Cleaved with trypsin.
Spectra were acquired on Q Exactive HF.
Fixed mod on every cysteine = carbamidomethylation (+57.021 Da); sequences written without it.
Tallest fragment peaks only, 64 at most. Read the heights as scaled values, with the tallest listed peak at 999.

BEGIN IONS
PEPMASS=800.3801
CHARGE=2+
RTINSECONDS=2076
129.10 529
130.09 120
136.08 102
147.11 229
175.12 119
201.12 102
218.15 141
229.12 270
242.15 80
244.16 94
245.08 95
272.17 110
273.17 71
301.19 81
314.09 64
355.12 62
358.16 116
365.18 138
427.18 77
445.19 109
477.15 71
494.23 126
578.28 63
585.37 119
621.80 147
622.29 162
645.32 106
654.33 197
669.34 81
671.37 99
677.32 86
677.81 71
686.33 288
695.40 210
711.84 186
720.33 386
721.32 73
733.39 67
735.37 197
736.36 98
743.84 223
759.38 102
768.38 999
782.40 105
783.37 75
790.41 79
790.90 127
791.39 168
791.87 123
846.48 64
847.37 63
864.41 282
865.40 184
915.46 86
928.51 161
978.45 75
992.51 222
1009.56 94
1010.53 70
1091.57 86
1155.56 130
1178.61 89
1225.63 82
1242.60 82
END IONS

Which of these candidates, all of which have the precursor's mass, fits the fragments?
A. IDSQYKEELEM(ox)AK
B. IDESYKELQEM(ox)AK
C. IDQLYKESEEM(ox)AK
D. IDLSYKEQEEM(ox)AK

Option B, IDESYKELQEM(ox)AK.

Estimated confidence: firm
Marked peaks:
precursor-CH4SO++ 768.38
y1-H2O 129.10
y11++ 686.33
y7 864.41
b2 229.12
y1 147.11
y12++ 743.84
y8 992.51
y11-CH4SO++ 654.33
y6 735.37
y12-CH4SO++ 711.84
b7 865.40
precursor-H2O++ 791.39
y5 622.29
y8-CH4SO 928.51
y10++ 621.80
y2 218.15
y3 365.18
y9 1155.56
y4 494.23
precursor-NH3++ 791.87
y1-NH3 130.09
b3 358.16
b4 445.19
a2 201.12
immonium Y 136.08
y6-CH4SO 671.37
b6 736.36
internal DE 245.08
y10-CH4SO 1178.61
y11-H2O++ 677.32
y9-CH4SO 1091.57
y10 1242.60
y3-CH4SO 301.19
internal LQ 242.15
b4-H2O 427.18
y11-NH3++ 677.81
y9++ 578.28
b7-H2O 847.37